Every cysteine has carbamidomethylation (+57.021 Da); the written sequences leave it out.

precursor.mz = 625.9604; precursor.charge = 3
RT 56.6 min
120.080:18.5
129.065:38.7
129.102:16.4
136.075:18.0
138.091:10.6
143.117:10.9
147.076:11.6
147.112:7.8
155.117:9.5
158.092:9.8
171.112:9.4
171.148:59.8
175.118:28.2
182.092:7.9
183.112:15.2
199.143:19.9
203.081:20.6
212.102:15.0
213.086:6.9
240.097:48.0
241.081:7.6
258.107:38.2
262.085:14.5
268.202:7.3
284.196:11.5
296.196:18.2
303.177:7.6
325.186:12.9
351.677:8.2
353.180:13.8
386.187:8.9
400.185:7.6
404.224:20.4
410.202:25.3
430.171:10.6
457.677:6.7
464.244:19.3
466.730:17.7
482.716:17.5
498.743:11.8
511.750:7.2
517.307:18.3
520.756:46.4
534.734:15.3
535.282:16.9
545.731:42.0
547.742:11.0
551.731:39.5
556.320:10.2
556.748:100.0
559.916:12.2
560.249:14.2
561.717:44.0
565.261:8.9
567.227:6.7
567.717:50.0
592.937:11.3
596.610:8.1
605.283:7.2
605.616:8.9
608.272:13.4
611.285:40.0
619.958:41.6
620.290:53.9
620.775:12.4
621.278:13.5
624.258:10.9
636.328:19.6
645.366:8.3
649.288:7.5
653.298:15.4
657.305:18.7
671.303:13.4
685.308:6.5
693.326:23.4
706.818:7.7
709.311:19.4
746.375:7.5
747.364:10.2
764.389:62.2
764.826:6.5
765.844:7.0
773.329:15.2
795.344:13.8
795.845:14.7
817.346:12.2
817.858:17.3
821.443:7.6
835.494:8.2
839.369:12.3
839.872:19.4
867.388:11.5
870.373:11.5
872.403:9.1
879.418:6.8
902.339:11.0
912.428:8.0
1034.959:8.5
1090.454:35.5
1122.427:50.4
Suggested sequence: VVFTVTNPTDQTATTSR + a calcium ion in place of two protons (+37.947 Da) (site open)
Estimated confidence: possible
Fragment assignments: y7 (764.389), a2 (171.148), p-NH3^3 (620.290), p-H2O^3 (619.958), y1 (175.118), b2 (199.143), y6 (636.328), y15^2+i (839.872), y4 (464.244), imm(F) (120.080), y5 (535.282), y15^3+i (560.249), y15^2 (839.369), y15^3 (559.916), y16^3 (592.937), y7-NH3 (747.364), y1-NH3 (158.092), y7-H2O (746.375), y14^2 (765.844)

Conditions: Taxonomy: Nitrososphaera viennensis EN76. Recorded for this sample: strain: EN76; material: membrane protein complex (ammonia monooxygenase band); treatment: DSSO cross-linking; medium: freshwater medium with ammonium chloride and pyruvate, continuous culture; extract: DDM membrane extract, BN-PAGE band 7. Cleavage enzyme: trypsin. Spectra were acquired by HCD fragmentation; the instrument was Q Exactive HF.